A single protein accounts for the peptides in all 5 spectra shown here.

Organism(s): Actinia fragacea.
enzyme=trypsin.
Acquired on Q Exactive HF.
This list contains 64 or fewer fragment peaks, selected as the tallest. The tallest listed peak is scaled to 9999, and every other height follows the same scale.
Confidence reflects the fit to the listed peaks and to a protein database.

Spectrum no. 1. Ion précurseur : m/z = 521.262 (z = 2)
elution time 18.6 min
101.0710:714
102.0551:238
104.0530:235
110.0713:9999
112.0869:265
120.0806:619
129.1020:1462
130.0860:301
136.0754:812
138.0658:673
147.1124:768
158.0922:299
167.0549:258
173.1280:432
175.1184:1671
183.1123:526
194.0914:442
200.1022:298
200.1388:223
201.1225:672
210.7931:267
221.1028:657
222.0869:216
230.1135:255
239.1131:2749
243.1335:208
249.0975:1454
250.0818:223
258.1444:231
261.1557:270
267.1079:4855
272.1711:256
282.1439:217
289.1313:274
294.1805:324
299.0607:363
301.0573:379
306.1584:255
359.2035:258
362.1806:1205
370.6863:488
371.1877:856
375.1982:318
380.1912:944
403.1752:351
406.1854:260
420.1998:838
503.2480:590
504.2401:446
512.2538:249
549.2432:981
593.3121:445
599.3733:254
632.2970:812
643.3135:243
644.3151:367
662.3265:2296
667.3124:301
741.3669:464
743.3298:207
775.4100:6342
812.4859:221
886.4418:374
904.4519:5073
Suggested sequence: HEIIENMR (prob. 0.99)
Peak identities:
110.0713 immonium H
775.4100 y6
904.4519 y7
267.1079 b2
239.1131 a2
662.3265 y5
175.1184 y1
249.0975 b2-H2O
362.1806 b3-H2O
549.2432 y4
380.1912 b3
420.1998 y3
886.4418 y7-H2O
644.3151 y5-H2O
403.1752 y3-NH3
158.0922 y1-NH3
289.1313 y2-NH3
112.0869 immonium R-NH3
306.1584 y2
512.2538 precursor-H2O++
102.0551 immonium E
104.0530 immonium M
243.1335 internal-EI

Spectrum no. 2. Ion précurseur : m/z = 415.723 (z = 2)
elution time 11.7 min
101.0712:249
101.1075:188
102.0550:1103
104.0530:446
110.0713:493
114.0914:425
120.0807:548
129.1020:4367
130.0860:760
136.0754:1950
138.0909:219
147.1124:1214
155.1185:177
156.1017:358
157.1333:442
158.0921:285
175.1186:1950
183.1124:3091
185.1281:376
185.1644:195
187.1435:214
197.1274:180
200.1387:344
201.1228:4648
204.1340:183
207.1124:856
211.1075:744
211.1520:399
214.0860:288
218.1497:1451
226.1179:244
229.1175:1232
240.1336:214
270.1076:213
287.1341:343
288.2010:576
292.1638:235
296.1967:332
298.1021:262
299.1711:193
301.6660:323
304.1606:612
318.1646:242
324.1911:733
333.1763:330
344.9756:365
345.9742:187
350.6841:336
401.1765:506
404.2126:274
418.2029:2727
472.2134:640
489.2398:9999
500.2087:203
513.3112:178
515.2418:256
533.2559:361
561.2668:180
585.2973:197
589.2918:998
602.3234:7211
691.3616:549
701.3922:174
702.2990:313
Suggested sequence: EVIANER (prob. 0.99)
Peak identities:
489.2398 y4
602.3234 y5
201.1228 a2
418.2029 y3
175.1186 y1
229.1175 b2
102.0550 a1
211.1075 b2-H2O
324.1911 b3-H2O
472.2134 y4-NH3
304.1606 y2
401.1765 y3-NH3
157.1333 internal-IA-CO
185.1281 internal-IA
287.1341 y2-NH3
301.6660 y5++
158.0921 y1-NH3
585.2973 y5-NH3
299.1711 internal-IAN
701.3922 y6

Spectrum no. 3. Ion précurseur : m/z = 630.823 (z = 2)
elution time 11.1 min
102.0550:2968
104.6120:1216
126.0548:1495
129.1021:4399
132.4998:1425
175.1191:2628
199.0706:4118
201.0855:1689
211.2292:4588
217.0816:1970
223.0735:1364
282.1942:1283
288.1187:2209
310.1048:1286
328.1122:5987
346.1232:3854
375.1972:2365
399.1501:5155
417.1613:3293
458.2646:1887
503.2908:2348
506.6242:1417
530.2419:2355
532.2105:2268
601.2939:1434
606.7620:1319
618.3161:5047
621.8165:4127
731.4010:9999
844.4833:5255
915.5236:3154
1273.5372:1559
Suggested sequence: ESEAIIDKNNK (prob. 0.99)
Peak identities:
731.4010 y6
328.1122 b3-H2O
844.4833 y7
399.1501 b4-H2O
618.3161 y5
129.1021 y1-H2O
621.8165 precursor-H2O++
199.0706 b2-H2O
346.1232 b3
417.1613 b4
915.5236 y8
102.0550 a1
375.1972 y3
530.2419 b5
503.2908 y4
288.1187 internal-SEA
217.0816 b2
458.2646 y8++
201.0855 internal-EA
601.2939 y5-NH3

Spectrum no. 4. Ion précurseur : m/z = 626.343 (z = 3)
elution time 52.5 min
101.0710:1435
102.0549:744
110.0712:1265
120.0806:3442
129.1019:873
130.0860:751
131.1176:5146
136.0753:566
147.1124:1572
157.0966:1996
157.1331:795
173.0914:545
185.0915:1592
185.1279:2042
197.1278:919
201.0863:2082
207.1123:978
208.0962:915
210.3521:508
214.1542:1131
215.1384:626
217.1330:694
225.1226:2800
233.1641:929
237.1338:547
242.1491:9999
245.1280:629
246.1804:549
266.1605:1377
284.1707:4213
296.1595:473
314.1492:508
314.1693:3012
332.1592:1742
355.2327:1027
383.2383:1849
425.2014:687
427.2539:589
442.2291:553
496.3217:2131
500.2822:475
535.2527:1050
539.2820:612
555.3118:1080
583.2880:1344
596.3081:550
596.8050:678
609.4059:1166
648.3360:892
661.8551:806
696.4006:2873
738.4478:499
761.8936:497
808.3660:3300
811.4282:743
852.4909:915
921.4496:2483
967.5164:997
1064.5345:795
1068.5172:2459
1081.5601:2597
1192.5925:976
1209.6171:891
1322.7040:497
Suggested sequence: LQIAELQNDNEILVHK (prob. 0.99)
Peak identities:
242.1491 b2
284.1707 y2
314.1693 internal-IAE
225.1226 b2-NH3
1081.5601 y9
496.3217 y4
201.0863 internal-AE
185.1279 internal-IA
383.2383 y3
147.1124 y1
101.0710 immonium Q
266.1605 y2-H2O
110.0712 immonium H
609.4059 y5
214.1542 a2
555.3118 b5
355.2327 b3
967.5164 y8
1192.5925 y10-NH3
852.4909 y7
1209.6171 y10
129.1019 y1-H2O
661.8551 y11++
157.1331 internal-IA-CO
1064.5345 y9-NH3
130.0860 y1-NH3
102.0549 immonium E
596.8050 y10-NH3++
427.2539 internal-IAEL
442.2291 internal-QIAE
596.3081 y10-H2O++
237.1338 internal-VH
173.0914 internal-AE-CO
738.4478 y6
761.8936 y13++
1322.7040 y11
296.1595 internal-IAE-H2O
Probably mixed in: SPFLC[Carbamidomethyl]IC[Carbamidomethyl]EVK [z=2] - b2 185.0915, y2 246.1804, b3 332.1592, y4 535.2527, y5 648.3360, y6 808.3660, y7 921.4496, y8 1068.5172

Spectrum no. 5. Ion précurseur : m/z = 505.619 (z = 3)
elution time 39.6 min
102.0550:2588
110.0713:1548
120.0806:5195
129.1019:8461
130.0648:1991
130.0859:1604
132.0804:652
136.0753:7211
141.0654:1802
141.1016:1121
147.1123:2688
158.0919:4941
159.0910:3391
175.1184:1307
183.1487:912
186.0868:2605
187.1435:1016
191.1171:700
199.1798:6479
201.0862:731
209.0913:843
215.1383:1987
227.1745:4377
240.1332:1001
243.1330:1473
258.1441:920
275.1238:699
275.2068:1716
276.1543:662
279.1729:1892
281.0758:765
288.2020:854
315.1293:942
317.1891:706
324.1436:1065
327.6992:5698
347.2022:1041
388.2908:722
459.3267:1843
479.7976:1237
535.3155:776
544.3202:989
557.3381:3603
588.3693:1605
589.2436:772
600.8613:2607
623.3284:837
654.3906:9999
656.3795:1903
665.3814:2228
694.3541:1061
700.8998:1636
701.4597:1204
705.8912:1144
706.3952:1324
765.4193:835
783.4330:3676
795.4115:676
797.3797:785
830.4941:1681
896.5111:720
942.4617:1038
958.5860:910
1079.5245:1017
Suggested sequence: NAELEKELEALKK (prob. 0.99)
Peak identities:
129.1019 y1-H2O
158.0919 a2
147.1123 y1
600.8613 y10++
186.0868 b2
102.0550 immonium E
665.3814 y11++
656.3795 y11-H2O++
459.3267 y4
275.2068 y2
830.4941 y7
700.8998 y12++
588.3693 y5
130.0859 y1-NH3
479.7976 y8++
701.4597 y6
544.3202 y9++
315.1293 b3
958.5860 y8
535.3155 y9-H2O++
388.2908 y3

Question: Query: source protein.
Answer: GRIP and coiled-coil domain-containing protein 2-like (LOC116301995, A0A6P8IJG5, Actinia tenebrosa).